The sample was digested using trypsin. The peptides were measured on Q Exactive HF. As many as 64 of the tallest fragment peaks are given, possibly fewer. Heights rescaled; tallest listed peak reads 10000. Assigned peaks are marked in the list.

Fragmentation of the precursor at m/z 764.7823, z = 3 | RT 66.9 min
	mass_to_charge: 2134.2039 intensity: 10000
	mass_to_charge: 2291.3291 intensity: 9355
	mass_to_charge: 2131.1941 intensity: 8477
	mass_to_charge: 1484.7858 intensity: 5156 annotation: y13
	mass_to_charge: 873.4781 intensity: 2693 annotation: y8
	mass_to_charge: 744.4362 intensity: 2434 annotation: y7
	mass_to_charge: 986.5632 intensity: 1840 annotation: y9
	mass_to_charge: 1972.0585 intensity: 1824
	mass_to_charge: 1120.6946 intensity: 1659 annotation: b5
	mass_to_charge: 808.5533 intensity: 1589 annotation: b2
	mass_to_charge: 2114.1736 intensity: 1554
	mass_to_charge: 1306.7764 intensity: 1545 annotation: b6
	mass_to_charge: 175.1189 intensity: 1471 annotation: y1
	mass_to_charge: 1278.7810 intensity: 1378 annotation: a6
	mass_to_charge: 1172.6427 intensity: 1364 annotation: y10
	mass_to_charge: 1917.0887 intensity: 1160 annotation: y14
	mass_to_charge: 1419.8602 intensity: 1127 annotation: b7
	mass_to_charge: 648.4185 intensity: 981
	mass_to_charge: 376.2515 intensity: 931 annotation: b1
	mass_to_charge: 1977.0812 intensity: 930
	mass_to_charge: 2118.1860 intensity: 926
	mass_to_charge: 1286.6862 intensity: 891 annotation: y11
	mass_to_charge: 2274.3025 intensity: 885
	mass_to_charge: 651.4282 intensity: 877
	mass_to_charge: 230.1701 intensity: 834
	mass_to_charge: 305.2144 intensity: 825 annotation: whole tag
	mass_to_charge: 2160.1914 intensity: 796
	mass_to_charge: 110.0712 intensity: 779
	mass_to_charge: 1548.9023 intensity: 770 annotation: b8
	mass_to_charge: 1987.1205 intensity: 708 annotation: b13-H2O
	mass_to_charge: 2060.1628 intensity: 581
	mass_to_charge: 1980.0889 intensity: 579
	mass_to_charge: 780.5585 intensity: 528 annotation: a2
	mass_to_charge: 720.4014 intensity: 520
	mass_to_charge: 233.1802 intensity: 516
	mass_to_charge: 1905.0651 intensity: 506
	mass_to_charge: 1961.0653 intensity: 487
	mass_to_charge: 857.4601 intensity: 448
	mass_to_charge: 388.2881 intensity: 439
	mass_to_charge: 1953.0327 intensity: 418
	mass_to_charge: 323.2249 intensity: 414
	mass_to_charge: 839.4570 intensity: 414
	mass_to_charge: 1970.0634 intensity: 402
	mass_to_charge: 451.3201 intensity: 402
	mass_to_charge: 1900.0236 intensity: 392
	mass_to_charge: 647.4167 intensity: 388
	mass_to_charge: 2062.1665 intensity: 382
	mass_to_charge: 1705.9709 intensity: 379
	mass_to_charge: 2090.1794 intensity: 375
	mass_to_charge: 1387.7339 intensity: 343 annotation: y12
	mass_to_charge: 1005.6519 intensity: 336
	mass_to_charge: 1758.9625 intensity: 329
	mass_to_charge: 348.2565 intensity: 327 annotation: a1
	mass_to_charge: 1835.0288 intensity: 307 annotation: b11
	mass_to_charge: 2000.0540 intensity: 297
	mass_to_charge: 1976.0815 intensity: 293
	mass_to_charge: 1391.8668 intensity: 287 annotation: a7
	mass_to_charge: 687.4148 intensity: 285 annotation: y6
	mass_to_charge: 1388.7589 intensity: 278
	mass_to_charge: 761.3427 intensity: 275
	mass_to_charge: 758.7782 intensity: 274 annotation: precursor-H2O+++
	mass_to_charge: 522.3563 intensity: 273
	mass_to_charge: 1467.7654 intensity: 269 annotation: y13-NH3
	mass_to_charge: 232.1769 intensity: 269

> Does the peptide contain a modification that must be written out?
Yep: a TMTpro tag on the N-terminus and a TMTpro tag on K2.

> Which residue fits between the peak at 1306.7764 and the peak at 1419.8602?
The spacing comes out at 113.0838. That corresponds to leucine or isoleucine (L/I), residue mass 113.0841.

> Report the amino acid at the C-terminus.
R = arginine.

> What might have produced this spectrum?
{"[TMTpro]-AK[TMTpro]PTNWIEGTQAVLR": "near certain"}

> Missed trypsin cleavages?
It has none.